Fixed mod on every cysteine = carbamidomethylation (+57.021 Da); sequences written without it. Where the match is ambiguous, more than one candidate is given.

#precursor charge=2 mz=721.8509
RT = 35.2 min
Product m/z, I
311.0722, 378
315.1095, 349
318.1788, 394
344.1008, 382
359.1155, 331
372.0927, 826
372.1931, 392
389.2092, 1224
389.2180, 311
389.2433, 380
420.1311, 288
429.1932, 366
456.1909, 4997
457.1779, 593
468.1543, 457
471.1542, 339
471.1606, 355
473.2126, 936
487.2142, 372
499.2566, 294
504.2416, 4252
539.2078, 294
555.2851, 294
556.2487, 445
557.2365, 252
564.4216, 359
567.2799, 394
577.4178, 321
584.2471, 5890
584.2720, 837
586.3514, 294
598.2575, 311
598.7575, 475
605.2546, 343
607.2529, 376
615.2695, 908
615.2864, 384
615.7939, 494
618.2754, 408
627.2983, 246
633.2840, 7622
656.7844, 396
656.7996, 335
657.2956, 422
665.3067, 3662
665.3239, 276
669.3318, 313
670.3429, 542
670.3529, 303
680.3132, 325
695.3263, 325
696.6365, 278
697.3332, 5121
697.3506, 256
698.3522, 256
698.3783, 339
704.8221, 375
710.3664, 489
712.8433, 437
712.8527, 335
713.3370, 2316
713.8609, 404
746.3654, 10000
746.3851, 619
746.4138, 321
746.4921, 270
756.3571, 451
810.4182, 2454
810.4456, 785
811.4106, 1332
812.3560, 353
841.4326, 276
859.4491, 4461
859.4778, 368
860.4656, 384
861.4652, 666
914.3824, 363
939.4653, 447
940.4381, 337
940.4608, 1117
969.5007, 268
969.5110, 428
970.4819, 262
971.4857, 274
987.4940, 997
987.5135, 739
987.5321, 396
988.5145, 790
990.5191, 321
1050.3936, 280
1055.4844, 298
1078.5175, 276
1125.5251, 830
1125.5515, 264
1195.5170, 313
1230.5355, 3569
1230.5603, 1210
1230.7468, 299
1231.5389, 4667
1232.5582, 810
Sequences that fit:
#1 LVY(ph)QIIEDAGNK: very high
Modified residues: phosphorylation on Y3 | Formula: C61H100N15O23P | Matched intensity: 68% | Bonds covered: 9 of 11 | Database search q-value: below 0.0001 | Protein: DNA-directed RNA polymerase III subunit RPC6 (POLR3F, Q9H1D9) | Position in protein: 94-105 | Protein's organism: Homo sapiens | Neutral mass: 1441.687 Da
Peaks accounted for: 318.1788 y3 | 389.2180 y4 | 504.2416 y5 | 633.2840 y6 | 746.3654 y7 | 859.4491 y8 | 987.5135 y9 | 1230.5355 y10 | 665.3067 y11 2+ | 456.1909 b3 | 584.2471 b4 | 697.3332 b5 | 810.4182 b6 | 939.4653 b7 | 1125.5251 b9 | 372.1931 y4-NH3 | 487.2142 y5-NH3 | 615.2695 y6-H2O | 841.4326 y8-H2O | 969.5007 y9-H2O | 970.4819 y9-NH3 | 607.2529 y10-NH3 2+ | 656.7996 y11-NH3 2+ | 680.3132 b5-NH3 | 712.8433 precursor-H2O 2+ | 713.3370 precursor-NH3 2+ | 657.2956 y11-NH3 2+ 13C | 971.4857 y9-NH3 13C | 988.5145 y9 13C | 1231.5389 y10 13C

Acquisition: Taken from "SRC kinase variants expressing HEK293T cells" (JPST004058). The sample derives from Homo sapiens. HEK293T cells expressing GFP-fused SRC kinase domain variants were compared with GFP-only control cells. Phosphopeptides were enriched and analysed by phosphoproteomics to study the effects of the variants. Protease: trypsin.